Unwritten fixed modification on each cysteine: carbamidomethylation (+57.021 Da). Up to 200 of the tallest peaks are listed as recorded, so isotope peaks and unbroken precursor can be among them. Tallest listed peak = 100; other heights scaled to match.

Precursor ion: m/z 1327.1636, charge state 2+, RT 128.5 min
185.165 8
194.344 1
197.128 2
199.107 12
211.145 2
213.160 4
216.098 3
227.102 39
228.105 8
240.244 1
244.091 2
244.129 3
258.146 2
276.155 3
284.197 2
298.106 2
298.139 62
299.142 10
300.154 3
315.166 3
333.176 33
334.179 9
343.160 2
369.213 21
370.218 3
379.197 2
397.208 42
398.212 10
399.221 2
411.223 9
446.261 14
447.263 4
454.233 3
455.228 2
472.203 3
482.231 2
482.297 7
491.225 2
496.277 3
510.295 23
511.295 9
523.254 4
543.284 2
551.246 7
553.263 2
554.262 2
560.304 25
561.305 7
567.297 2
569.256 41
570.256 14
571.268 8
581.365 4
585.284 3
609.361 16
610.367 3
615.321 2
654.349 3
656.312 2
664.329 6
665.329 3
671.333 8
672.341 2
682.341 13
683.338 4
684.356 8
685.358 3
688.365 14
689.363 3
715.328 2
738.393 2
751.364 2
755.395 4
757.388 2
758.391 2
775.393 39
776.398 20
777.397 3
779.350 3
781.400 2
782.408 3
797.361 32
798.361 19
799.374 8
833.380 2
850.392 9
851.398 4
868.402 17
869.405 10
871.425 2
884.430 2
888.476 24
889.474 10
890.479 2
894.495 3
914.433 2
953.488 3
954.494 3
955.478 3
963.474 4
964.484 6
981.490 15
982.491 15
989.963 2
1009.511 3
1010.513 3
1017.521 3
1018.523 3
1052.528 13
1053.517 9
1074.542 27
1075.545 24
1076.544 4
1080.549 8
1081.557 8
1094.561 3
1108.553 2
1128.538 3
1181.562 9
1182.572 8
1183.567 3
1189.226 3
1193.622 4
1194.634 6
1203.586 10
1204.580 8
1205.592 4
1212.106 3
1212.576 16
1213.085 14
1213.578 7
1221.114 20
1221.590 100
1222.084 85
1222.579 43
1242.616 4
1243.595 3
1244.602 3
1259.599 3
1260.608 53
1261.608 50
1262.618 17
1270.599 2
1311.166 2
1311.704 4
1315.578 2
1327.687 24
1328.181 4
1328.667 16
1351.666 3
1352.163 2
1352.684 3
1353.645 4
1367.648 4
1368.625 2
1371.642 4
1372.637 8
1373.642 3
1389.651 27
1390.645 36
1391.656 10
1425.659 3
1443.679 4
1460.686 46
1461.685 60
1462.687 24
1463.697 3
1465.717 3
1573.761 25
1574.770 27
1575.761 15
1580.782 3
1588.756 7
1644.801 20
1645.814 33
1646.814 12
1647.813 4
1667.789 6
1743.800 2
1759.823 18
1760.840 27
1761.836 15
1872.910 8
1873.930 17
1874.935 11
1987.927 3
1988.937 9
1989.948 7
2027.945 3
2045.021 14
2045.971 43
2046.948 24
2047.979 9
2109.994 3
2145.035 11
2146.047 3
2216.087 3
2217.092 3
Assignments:
y2 276.155
y3 333.176
y4 446.261
y5 560.304
y6 688.365
y7 775.393
y8 888.476
y9 1017.521
y10 1074.542
y11 1203.586
y12 1260.608
y13 1389.651
y14 1460.686
y15 1573.761
y16 1644.801
y17 1759.823
y18 1872.910
y19 1987.927
b2 213.160
b5 510.295
b6 609.361
b8 781.400
b9 894.495
b10 1009.511
b11 1080.549
b12 1193.622
y2-H2O 258.146
y3-H2O 315.166
y5-NH3 543.284
y6-NH3 671.333
y7-H2O 757.388
y12-NH3 1243.595
y13-H2O 1371.642
y13-NH3 1372.637
y14-NH3 1443.679
y17-H2O^2+ 871.425
y20-NH3 2027.945
y24-NH3^2+ 1212.576
a2 185.165
a5 482.297
a6 581.365
int(GEG) 244.091
int(PEA) 298.139
int(EAV) 300.154
int(AVGD) 343.160
int(VPEA) 397.208
int(PEAVG) 454.233
int(PEAVGD) 569.256
int(PEA) isotope 299.142
y3 isotope 334.179
int(VPEA) isotope 398.212
y4 isotope 447.263
b5 isotope 511.295
y5 isotope 561.305
int(PEAVGD) isotope 570.256
b6 isotope 610.367
y6-NH3 isotope 672.341
y6 isotope 689.363
y7 isotope 776.398
y7 2nd isotope 777.397
y8 isotope 889.474
y8 2nd isotope 890.479
b10 isotope 1010.513
y9 isotope 1018.523
y10 isotope 1075.545
y10 2nd isotope 1076.544
b11 isotope 1081.557
y11 isotope 1204.580
y11 2nd isotope 1205.592
y24-NH3^2+ isotope 1213.085
y24-NH3^2+ 2nd isotope 1213.578
y12-NH3 isotope 1244.602
y12 isotope 1261.608
y12 2nd isotope 1262.618
y13-NH3 isotope 1373.642
y13 isotope 1390.645
y13 2nd isotope 1391.656
y14 isotope 1461.685
y14 2nd isotope 1462.687
y14 3rd isotope 1463.697
y15 isotope 1574.770
y15 2nd isotope 1575.761
y16 isotope 1645.814
y16 2nd isotope 1646.814
y16 3rd isotope 1647.813
y17 isotope 1760.840
y17 2nd isotope 1761.836
Top candidate: LVPEAVGDLDALAEGEGELSQNLGEK (prob. 0.99)
Mods: none | Mass error: -0.1 ppm | Explained intensity: 56% | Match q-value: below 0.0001 | Source protein: Cysteine--tRNA ligase, cytoplasmic (NEMVEDRAFT_v1g159064, A7RID2) | Protein's organism: Nematostella vectensis | Order taken from the database: L1-V2, P3-A5, E25-K26

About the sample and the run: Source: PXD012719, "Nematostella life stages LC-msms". Taxon: Nematostella vectensis. The study compares proteomes, especially toxin abundances, across life stages of the sea anemone Nematostella vectensis. Unfertilized eggs (4 replicates) were re-run separately from other stages to avoid carry-over of abundant adult toxins, and one adult female sample was re-run for comparability with the earlier dataset. Digestion enzyme: trypsin. Fragmentation was carried out by HCD, with Q Exactive as the instrument.